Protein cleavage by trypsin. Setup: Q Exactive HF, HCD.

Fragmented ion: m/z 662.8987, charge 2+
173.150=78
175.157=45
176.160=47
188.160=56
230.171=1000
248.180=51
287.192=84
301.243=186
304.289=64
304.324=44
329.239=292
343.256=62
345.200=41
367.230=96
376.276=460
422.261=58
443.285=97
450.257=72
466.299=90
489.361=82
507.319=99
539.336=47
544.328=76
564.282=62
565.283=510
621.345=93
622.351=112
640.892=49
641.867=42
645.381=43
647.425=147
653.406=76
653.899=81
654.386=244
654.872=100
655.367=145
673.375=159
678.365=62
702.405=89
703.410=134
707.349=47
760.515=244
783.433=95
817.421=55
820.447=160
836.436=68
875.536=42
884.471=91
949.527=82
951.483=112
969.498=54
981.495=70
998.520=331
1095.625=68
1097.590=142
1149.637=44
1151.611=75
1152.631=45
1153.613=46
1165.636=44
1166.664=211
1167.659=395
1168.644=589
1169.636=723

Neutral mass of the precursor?
The expression (m/z − 1.00728) × 2 evaluates to 1323.783 Da.

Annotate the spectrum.
376.28 is y1 | 489.36 is y2 | 647.43 is y4 | 760.52 is y5 | 875.54 is y6 | 287.19 is b1 | 450.26 is b2 | 565.28 is b3 | 678.37 is b4 | 836.44 is b6 | 949.53 is b7 | 422.26 is a2 | 653.90 is p-H2O^2 | 654.39 is p-NH3^2 | 230.17 is whole tag

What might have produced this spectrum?
[TMT6plex]-GYDIGTIK[TMT6plex]
P(correct): 99%
Further peaks fit a co-eluting peptide: [TMT6plex]-VNTEFMK[TMT6plex], 2+, precursor 663.88. Ions: 443.29 is b2 | 507.32 is y2 | 544.33 is b3 | 673.38 is b4 | 783.43 is y4 | 820.45 is b5 | 884.47 is y5 | 951.48 is b6 | 998.52 is y6